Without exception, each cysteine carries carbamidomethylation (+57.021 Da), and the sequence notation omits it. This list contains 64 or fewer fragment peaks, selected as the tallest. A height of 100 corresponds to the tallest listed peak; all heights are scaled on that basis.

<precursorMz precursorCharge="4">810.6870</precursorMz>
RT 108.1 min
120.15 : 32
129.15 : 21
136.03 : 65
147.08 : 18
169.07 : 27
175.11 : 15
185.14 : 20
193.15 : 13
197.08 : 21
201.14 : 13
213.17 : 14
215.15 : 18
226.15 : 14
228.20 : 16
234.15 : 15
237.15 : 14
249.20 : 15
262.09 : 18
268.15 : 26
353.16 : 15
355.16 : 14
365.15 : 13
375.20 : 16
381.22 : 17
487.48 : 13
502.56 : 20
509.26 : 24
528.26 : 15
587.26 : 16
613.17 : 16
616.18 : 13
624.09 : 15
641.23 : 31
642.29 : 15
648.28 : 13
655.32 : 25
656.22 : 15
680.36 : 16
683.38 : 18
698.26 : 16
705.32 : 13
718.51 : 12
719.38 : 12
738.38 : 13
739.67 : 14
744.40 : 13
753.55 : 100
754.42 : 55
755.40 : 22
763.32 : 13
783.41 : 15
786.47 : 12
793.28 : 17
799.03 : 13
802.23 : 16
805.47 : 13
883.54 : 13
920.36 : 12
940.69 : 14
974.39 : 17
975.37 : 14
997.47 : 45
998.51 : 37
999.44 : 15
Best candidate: VHQYLLGYASDLNFLPVALQPHGIGFLEK (99%)
Mods: none; Chemical formula: C154H231N37O40; Theoretical neutral mass: 3238.7179 Da; Error: +0.3 ppm; Share of listed intensity explained: 36%; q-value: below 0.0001; Observed mass: 3238.719 Da
Explained peaks:
120.15	immonium F
136.03	immonium Y
147.08	y1
237.15	b2
365.15	b3
528.26	b4
641.23	b5
642.29	b5 isotope
655.32	y12^2+
753.55	y14^2+
763.32	y7
783.41	a7
883.54	y16^2+
940.69	y17^2+
974.39	b8
975.37	b8 isotope
997.47	y9

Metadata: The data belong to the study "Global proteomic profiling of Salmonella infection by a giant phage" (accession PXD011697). Source species: Salmonella phage SPN3US. Sample conditions: material: cells; medium: M9CA medium with glucose. The digestion used trypsin. Spectra were acquired on Orbitrap Fusion Lumos. Fragment m/z values are accurate only to about 0.5.